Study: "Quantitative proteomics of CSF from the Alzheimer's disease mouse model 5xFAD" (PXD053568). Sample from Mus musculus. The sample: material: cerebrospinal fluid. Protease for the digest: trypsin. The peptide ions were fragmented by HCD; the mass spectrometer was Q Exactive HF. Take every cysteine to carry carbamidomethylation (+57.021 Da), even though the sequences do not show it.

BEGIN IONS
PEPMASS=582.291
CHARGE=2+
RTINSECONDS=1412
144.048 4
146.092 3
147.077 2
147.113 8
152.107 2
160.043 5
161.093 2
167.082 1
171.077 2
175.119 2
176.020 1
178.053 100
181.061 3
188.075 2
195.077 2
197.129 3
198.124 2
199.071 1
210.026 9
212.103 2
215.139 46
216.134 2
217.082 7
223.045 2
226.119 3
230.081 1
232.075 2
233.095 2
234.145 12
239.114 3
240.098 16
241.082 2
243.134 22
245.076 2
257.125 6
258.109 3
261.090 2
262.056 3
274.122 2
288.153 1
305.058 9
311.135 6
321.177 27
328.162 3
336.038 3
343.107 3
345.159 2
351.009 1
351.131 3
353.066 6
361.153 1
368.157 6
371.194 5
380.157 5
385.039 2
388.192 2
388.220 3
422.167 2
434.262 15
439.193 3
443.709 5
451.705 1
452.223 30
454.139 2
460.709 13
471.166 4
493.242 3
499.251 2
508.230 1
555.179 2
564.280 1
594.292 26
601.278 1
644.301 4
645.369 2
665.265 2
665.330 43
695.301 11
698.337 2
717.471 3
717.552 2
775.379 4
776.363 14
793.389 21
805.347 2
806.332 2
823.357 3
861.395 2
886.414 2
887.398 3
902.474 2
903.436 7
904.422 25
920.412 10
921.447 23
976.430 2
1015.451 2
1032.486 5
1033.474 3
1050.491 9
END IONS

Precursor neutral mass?
Multiplying (m/z − 1.00728) by 2 gives a neutral mass of 1162.567 Da.

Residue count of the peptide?
10 amino acid residues.

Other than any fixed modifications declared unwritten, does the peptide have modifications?
No modification to report.

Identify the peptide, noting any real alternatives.
LEQQACLSSK (0.99)

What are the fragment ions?
y1 = 147.11, a2 = 215.14, y2-H2O = 216.13, internal-AC = 232.08, y2 = 234.15, internal-EQ-H2O = 240.10, b2 = 243.13, internal-QQ = 257.13, internal-EQ = 258.11, internal-CL = 274.12, internal-LSS = 288.15, y3 = 321.18, internal-QQA = 328.16, internal-ACL = 345.16, internal-CLS = 361.15, b3 = 371.19, y7-H2O++ = 388.19, y4 = 434.26, y8-H2O++ = 452.22, b4 = 499.25, y5 = 594.29, y6 = 665.33, y7-H2O = 775.38, y7-NH3 = 776.36, y7 = 793.39, y8-H2O = 903.44, y8-NH3 = 904.42, y8 = 921.45, y9-H2O = 1032.49, y9 = 1050.49